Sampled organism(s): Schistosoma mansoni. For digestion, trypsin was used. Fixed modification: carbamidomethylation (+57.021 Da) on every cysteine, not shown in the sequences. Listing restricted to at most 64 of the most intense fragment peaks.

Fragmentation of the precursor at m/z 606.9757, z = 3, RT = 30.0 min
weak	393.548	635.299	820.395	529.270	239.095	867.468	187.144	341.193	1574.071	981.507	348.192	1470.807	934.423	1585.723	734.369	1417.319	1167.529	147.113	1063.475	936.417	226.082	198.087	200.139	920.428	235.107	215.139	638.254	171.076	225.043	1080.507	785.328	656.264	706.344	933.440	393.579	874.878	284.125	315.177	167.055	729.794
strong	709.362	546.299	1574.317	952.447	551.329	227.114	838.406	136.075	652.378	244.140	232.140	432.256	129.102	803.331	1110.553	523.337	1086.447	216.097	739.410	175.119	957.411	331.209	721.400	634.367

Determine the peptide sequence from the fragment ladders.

The 3+ precursor at m/z 606.9757 corresponds to a neutral mass of 1817.905 Da.

The y series is read from the C-terminus and starts from water plus a proton (19.018):
y1 175.119: +156.101 = R
y2 232.140: +57.021 = G
y3 331.209: +99.069 = V
y4 432.256: +101.047 = T
y5 546.299: +114.043 = N
y6 709.362: +163.063 = Y
y7 838.406: +129.044 = E
y8 952.447: +114.041 = N
y9 1080.507: +128.060 = Q
y10 1167.529: +87.022 = S
From the end of the y ladder to the whole peptide (MH+): 651.38 = a gap, left open

Reading the b ions from the N-terminus, with a proton (1.007) as the start:
b2 244.140: +243.133 = perhaps D + K, or R + S (order unknown)
b3 341.193: +97.053 = P
b5 551.329: +210.136 = perhaps L/I + P (order unknown)
b6 652.378: +101.049 = T
b7 739.410: +87.032 = S
b8 867.468: +128.058 = Q
b9 981.507: +114.039 = N
b10 1110.553: +129.046 = E

Result: <243.133>P<210.136>TSQNEYNTVGR, incomplete where a mass is shown.

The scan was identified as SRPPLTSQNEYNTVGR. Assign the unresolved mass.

- SR: calculated 243.133, observed 243.133
- PL: calculated 210.137, observed 210.136
Its calculated mass is 1817.902 Da, and the precursor gives 1817.905.

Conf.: 0.99
Assignments:
175.119: y1
232.140: y2
331.209: y3
432.256: y4
546.299: y5
709.362: y6
838.406: y7
952.447: y8
1080.507: y9
1167.529: y10
244.140: b2
341.193: b3
551.329: b5
652.378: b6
739.410: b7
867.468: b8
981.507: b9
1110.553: b10
529.270: y5-NH3
820.395: y7-H2O
1063.475: y9-NH3
227.114: b2-NH3
634.367: b6-H2O
721.400: b7-H2O
523.337: a5
187.144: internal-LT-CO
198.087: internal-SQ-H2O
215.139: internal-LT
216.097: internal-SQ
136.075: immonium Y